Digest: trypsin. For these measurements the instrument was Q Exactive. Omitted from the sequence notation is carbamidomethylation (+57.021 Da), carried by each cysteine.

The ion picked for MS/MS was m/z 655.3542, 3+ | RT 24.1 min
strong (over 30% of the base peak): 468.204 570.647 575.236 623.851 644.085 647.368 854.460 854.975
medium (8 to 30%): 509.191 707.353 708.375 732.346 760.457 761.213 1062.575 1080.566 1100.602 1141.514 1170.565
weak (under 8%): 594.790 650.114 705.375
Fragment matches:
647.368  y6
760.457  y7
623.851  y11²⁺
705.375  y12²⁺
854.460  y15²⁺
What it could be: {"QQLANYDKDKLSLAQTK": 0.90}
Modified residues: none | Chemical formula: C85H142N24O29 | Monoisotopic mass: 1963.0375 Da | Share of listed intensity explained: 32% | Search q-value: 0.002 | Source protein: Dynein regulatory complex subunit 4 (DRC4, Q7XJ96) | Taxon: Chlamydomonas reinhardtii